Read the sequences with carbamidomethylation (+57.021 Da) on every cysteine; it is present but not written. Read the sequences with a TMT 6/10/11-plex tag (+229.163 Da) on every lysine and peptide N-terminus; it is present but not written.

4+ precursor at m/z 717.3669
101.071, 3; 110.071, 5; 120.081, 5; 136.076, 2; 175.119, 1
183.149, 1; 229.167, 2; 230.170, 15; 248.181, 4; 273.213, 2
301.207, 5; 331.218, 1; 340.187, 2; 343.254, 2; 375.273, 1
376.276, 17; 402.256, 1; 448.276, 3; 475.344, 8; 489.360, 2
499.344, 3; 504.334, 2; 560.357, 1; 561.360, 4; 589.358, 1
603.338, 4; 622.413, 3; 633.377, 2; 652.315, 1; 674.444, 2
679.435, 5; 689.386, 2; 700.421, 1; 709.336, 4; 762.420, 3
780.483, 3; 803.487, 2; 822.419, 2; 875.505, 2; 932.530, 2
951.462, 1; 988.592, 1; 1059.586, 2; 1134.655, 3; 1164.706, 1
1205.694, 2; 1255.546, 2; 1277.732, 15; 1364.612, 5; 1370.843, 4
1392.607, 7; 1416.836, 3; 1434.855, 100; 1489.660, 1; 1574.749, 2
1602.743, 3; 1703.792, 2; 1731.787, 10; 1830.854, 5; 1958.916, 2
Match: DSGYGIESCGHPIEVQQTGFVK
Posterior probability: 0.99
Could also be: none
Chemical formula: C120[13C]8H198N30[15N]2O40S; Share of listed intensity explained: 37%; Bonds covered: 16 of 21; Taxon: Homo sapiens; Precursor neutral mass: 2865.438 Da; Stretches of unproven order: D1-Y4, S8-G10
Fragment ions: 101.071 Imm-Q, 110.071 Imm-H, 120.081 Imm-F, 136.076 Imm-Y, 230.170 intact tag, 340.187 int. PIE, 376.276 y1, 475.344 y2, 622.413 y3, 652.315 b4, 679.435 y4, 709.336 b5, 780.483 y5, 822.419 b6, 951.462 b7, 1255.546 b10, 1364.612 a11, 1392.607 b11, 1489.660 b12, 1574.749 a13, 1602.743 b13, 1703.792 a14, 1731.787 b14, 1830.854 b15, 1958.916 b16

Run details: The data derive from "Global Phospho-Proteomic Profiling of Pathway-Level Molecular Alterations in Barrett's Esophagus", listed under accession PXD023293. Sample source (organism): Homo sapiens. Experimental condition: material: esophageal biopsy; multiplexed: Barrett's esophagus, paired adjacent normal and non-Barrett's control biopsies. Protease for the digest: trypsin. Note that the instrument was Q Exactive HF-X. Fragments with a clear isotope pattern were recalculated as singly charged ions.